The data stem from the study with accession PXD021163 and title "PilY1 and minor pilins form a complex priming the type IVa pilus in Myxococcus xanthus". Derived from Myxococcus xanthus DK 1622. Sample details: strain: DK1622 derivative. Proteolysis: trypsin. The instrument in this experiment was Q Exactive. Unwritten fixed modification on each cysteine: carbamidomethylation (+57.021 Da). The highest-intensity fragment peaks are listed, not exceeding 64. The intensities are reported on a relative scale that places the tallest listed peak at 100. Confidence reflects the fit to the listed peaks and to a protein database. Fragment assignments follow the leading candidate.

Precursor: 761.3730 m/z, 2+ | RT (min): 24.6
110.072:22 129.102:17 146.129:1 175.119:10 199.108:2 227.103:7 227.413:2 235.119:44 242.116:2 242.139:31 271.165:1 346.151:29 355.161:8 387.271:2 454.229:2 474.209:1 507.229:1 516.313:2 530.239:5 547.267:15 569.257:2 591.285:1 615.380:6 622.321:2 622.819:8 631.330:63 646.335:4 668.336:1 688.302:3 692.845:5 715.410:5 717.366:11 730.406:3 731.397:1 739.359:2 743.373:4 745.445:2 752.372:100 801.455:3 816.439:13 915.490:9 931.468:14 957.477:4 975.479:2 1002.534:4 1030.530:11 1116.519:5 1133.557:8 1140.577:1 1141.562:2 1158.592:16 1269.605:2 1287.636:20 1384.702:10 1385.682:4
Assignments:
ion	m/z
y1	175.119
y5	547.267
y6	646.335
y7	717.366
y8	816.439
y9	931.468
y10	1030.530
y11	1158.592
y12	1287.636
y13	1384.702
y13++	692.845
b2	235.119
b5	591.285
b9	975.479
y5-NH3	530.239
y11-H2O	1140.577
y11-NH3	1141.562
y12-H2O	1269.605
b3-H2O	346.151
b4-H2O	474.209
b6-H2O	688.302
b9-H2O	957.477
parent-H2O++	752.372
PE-CO internal	199.108
PE internal	227.103
PEQ internal	355.161
PEQV internal	454.229
PEQVD internal	569.257
Imm-H	110.072
Ranked matches:
  HPEQVDVAVPMGSR - very likely
Modifications: none | Molecular formula: C64H104N20O21S | Calculated monoisotopic mass: 1520.7406 Da | Matched intensity: 66% | Bonds covered: 10 of 13 | Protein match: Phospholipase/carboxylesterase family protein (MXAN_5251, Q1D1S0) | Organism: Myxococcus xanthus | Neutral mass: 1520.731 Da | Residues whose order the peaks leave open: P10-S13